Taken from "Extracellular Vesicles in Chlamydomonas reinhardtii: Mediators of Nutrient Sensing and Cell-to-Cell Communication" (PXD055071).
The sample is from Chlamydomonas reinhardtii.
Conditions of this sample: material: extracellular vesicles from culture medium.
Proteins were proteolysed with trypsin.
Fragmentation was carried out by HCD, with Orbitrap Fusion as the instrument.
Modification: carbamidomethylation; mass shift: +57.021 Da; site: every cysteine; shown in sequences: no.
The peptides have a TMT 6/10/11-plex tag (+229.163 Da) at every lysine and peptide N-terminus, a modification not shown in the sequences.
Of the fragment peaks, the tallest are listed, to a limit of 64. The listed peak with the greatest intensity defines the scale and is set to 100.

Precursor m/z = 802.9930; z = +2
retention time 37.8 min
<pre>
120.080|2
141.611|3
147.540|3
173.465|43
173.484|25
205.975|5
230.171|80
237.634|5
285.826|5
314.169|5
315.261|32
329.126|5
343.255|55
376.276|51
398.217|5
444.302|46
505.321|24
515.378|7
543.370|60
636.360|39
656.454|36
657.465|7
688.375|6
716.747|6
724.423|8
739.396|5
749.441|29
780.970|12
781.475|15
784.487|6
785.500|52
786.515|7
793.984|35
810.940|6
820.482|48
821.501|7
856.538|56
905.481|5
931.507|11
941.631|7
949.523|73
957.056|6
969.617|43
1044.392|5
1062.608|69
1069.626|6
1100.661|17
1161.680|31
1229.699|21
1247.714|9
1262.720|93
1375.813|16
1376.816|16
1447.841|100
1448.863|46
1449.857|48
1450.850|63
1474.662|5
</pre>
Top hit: ITVIEALMEK
Estimated confidence: 0.99
Other candidates: none close
Modifications: only the fixed ones
Formula: C67[13C]8H131N13[15N]2O20S
Cleavages seen: 9 of 9
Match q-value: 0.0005
Matched peaks: 230.171 tag ion; 314.169 int. IEA; 315.261 a1; 343.255 b1; 376.276 y1; 444.302 b2; 505.321 y2; 515.378 a3; 543.370 b3; 636.360 y3; 656.454 b4; 749.441 y4; 785.500 b5; 793.984 precursor-H2O 2+; 820.482 y5; 856.538 b6; 931.507 y6-H2O; 949.523 y6; 969.617 b7; 1062.608 y7; 1100.661 b8; 1161.680 y8; 1229.699 b9; 1262.720 y9